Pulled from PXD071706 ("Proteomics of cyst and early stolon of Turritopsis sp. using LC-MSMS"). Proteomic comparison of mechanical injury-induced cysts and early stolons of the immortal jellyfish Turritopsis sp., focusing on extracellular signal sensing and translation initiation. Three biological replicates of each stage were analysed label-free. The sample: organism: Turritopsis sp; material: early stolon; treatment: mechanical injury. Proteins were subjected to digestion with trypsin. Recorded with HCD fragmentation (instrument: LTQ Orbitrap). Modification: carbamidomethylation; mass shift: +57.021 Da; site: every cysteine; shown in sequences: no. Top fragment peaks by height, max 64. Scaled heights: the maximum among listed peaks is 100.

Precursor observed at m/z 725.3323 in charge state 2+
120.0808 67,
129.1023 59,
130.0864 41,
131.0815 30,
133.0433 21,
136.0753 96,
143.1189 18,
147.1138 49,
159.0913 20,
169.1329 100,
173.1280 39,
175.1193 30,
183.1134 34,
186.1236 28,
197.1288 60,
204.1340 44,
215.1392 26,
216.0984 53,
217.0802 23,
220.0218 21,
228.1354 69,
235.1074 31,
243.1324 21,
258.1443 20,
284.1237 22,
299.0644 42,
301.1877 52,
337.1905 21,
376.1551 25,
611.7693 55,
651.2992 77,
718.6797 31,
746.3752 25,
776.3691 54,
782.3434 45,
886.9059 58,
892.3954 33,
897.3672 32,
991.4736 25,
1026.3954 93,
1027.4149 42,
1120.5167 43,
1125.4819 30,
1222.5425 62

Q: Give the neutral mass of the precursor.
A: 1448.650 Da, from (m/z − 1.00728) × 2.

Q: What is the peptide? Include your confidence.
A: INPVEDMPYDEK
Assignment confidence: very strong, 99%

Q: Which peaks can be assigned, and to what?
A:
147.1138  y1
651.2992  y5
782.3434  y6
897.3672  y7
1026.3954  y8
1125.4819  y9
1222.5425  y10
611.7693  y10++
228.1354  b2
129.1023  y1-H2O
130.0864  y1-NH3
258.1443  y2-H2O
376.1551  int PYD
136.0753  immonium Y

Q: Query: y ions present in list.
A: y1, y5, y6, y7, y8, y9 and y10.